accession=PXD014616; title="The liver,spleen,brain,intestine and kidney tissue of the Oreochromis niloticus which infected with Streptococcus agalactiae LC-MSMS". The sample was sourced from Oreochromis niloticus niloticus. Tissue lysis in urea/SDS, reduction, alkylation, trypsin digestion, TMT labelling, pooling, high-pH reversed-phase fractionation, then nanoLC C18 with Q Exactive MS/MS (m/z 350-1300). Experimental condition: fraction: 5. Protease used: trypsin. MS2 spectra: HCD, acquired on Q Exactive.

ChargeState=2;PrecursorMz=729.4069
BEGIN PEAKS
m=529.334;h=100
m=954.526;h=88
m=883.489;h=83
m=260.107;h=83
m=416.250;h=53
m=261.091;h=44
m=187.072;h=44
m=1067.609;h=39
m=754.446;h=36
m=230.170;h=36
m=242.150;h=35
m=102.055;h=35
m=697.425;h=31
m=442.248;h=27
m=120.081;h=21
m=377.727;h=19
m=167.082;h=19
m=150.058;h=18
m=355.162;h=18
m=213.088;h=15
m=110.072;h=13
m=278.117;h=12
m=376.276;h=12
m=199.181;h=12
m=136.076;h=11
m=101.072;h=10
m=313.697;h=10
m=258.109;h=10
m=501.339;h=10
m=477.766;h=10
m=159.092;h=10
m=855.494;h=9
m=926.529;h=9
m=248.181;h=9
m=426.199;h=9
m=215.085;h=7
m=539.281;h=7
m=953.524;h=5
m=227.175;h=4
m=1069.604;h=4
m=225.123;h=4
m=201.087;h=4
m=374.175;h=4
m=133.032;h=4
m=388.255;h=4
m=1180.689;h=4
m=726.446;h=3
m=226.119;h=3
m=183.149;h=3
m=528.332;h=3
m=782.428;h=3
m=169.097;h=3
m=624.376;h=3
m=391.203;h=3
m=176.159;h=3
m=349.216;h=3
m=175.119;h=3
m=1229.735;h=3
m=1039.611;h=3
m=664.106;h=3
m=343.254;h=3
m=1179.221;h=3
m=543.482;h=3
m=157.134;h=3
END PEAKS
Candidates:
1. (+229.16)-WLPAGEALLQM (99%)
Mods: a TMT 6/10/11-plex tag on the N-terminus | Calculated monoisotopic mass: 1456.7951 Da | Error: +2.8 ppm | Cleavages seen: 9 of 10
Fragment assignments: {"101.072": "Q immonium", "102.055": "E immonium", "150.058": "y1", "159.092": "W immonium", "169.097": "int. PA", "187.072": "int. GE", "199.181": "int. LL-CO", "201.087": "int. EA", "226.119": "int. PAG", "227.175": "int. LL", "230.170": "cleaved tag", "242.150": "int. LQ", "258.109": "int. AGE", "260.107": "y2-H2O", "261.091": "y2-NH3", "278.117": "y2", "355.162": "int. PAGE", "374.175": "y3-NH3", "388.255": "a1", "391.203": "y3", "416.250": "b1", "426.199": "int. PAGEA", "501.339": "a2", "529.334": "b2", "539.281": "int. PAGEAL", "697.425": "b4", "726.446": "a5", "754.446": "b5", "855.494": "a6", "883.489": "b6", "926.529": "a7", "954.526": "b7", "1039.611": "a8", "1067.609": "b8", "1180.689": "b9"}